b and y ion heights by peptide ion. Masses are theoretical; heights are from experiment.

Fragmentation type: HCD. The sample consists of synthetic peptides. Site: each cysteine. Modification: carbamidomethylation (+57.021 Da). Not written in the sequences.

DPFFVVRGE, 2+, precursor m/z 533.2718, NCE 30
205.0819 [2] (y2)
213.0870 [32] (b2)
360.1554 [36] (b3)
361.1830 [10] (y3)
427.2320 [2] (y7^2)
431.2345 [1] (b7^2)
460.2514 [34] (y4)
475.7584 [15] (y8^2)
507.2238 [9] (b4)
559.3198 [79] (y5)
606.2922 [5] (b5)
706.3882 [100] (y6)
853.4567 [46] (y7)

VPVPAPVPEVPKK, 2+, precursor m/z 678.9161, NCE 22
197.1284 [33] (b2)
296.1969 [56] (b3)
372.2605 [11] (y3)
531.3213 [78] (y10^2)
580.8555 [22] (y11^2)
629.3819 [22] (y12^2)
893.5455 [22] (y8)
985.5717 [22] (b10)
1061.6354 [100] (y10)

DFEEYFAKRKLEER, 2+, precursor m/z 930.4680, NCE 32
175.1190 [49] (y1)
263.1026 [13] (b2)
304.1616 [64] (y2)
392.1452 [14] (b3)
433.2041 [4] (y3)
479.7932 [1] (y7^2)
515.3118 [3] (y8^2)
521.1878 [11] (b4)
546.2882 [5] (y4)
588.8460 [4] (y9^2)
670.3777 [36] (y10^2)
674.3832 [14] (y5)
684.2512 [4] (b5)
734.8990 [28] (y11^2)
778.8908 [3] (b12^2)
799.4203 [5] (y12^2)
830.4843 [2] (y6)
843.4121 [5] (b13^2)
872.9545 [100] (y13^2)
958.5792 [1] (y7)
1186.5527 [2] (b9)
1556.7744 [2] (b12)